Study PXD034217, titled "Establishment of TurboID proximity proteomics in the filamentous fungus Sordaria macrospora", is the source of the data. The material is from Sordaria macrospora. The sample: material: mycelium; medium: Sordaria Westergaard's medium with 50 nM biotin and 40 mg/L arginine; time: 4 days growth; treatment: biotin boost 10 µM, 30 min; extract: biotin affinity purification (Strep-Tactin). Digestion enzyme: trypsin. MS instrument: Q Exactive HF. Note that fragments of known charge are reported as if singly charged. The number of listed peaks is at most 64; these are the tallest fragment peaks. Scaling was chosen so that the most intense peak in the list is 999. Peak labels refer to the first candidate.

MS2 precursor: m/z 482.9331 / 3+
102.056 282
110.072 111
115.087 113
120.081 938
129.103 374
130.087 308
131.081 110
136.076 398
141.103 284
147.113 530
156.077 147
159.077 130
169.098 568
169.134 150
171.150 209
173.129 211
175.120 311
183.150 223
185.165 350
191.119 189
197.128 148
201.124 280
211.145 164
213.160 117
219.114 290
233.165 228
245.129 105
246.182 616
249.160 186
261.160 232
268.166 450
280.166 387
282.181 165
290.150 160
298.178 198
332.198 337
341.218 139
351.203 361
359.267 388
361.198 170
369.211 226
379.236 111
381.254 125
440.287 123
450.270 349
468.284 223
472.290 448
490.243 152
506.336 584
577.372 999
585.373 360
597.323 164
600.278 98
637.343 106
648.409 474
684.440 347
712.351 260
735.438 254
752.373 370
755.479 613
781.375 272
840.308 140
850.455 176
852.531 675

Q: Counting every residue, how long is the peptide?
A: Its length is 14 residues.

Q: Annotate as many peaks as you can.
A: y5 577.372, Imm-F 120.081, y2 246.182, y4 506.336, b2 169.098, y1 147.113, y6 648.409, b3 268.166, y3 359.267, int PVT-H2O 280.166, y1-H2O 129.103, b4-H2O 351.203, int IV-CO 185.165, b5-H2O 450.270, int AFI 332.198, y1-NH3 130.087, int AF 219.114, a2 141.103, Imm-E 102.056, int VT 201.124, b8-H2O 781.375, b7 712.351, y7 735.438, int FI 261.160, int FI-CO 233.165, b4 369.211, b5 468.284, int VT-CO 173.129, int PVT 298.178, int AF-CO 191.119, b6 597.323, int AAF 290.150, int PV-CO 169.134, int PV 197.128, a4 341.218, int SA 159.077, a5 440.287, int IV 213.160, int SA-CO 131.081

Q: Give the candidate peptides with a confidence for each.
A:
#1 APVTVEDSAAFIVK (confidence 98%)

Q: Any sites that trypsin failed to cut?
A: It has none.

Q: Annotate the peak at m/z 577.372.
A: Identity of m/z 577.372: y5 - the last 5 residues (AFIVK), charge 1+.

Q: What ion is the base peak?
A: It is y5 at m/z 577.372: the last 5 residues (AFIVK), charge 1+.

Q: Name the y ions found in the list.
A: y1, y2, y3, y4, y5, y6 and y7.